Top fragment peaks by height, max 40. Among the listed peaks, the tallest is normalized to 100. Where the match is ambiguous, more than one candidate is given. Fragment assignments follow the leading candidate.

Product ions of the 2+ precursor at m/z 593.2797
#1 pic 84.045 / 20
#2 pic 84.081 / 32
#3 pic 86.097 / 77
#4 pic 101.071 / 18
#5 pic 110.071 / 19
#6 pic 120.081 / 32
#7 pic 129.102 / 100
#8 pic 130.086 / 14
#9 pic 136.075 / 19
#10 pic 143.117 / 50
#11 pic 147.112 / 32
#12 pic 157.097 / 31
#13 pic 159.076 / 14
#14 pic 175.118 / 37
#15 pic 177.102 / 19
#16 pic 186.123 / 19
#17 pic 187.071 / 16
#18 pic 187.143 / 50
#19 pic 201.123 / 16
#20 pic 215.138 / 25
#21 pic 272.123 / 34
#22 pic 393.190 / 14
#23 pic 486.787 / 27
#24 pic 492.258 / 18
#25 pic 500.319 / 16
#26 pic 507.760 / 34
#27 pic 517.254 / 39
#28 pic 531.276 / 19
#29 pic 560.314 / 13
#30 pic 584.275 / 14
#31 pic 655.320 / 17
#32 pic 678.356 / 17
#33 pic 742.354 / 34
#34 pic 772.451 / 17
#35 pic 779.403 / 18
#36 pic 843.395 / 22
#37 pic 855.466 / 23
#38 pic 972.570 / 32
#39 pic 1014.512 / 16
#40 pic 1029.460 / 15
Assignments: 129.102 (a2), 136.075 (Y immonium), 157.097 (b2), 175.118 (y1), 272.123 (b3), 393.190 (y3), 492.258 (y4), 584.275 (precursor-18^2+), 655.320 (y5), 678.356 (y6-64), 742.354 (y6), 779.403 (y7-64), 843.395 (y7), 1029.460 (y9)
Putative peptide: GVDATSYVAM[+15.9949]R
ID confidence: high
Modifications: oxidation on M10
Elemental formula: C49H80N14O18S
Calculated mass: 1184.5496 Da
Measured neutral mass: 1184.545 Da
Residues whose order the peaks leave open: G1-V2, A9-M10

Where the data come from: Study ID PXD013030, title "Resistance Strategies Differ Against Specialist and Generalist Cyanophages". The sample: organism: Synechococcus; treatment: cyanophage infection. The proteins had been digested by trypsin. MS2 spectra: HCD, acquired on Q Exactive.